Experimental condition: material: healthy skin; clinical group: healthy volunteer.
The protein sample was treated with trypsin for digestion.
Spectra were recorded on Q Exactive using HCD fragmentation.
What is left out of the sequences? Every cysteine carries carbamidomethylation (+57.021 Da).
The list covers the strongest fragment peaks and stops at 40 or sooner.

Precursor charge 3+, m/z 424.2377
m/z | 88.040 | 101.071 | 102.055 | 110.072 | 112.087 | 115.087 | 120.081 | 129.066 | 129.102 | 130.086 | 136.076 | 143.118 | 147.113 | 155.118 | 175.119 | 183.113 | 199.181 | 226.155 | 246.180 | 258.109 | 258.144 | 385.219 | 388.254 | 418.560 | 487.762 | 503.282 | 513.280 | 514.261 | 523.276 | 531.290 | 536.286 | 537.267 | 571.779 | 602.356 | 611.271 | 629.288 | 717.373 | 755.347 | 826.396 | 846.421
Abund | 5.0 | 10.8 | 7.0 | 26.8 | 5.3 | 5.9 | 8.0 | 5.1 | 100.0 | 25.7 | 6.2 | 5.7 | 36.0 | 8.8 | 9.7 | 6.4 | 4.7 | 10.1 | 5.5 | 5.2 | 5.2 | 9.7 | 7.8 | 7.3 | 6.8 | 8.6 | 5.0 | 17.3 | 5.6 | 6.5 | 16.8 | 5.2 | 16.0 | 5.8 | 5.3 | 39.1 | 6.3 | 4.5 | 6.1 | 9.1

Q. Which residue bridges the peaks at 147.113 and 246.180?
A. The separation is 99.067, consistent with valine (V) at residue mass 99.068.

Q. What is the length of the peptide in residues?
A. Length: 12 residues.

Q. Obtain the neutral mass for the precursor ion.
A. 1269.691 Da, calculated as (m/z − 1.00728) × 3.

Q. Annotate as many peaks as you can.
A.
Imm-D: 88.040
Imm-E: 102.055
y1-H2O: 129.102
y1-NH3: 130.086
y1: 147.113
b2-NH3: 183.113
y2: 246.180
internal DAA: 258.109
y4: 388.254
p-NH3+++: 418.560
y9++: 487.762
y5: 503.282
y10++: 536.286
y6: 602.356
y7: 717.373
y8: 846.421

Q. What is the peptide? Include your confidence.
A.
#1 KAPKEDVDAAVK (0.99)
Probable second peptide in the scan: RVEEDIQQQK, charge 3, m/z 424.89; its peaks: b3 385.219, b4 514.261, y4 531.290, b5 629.288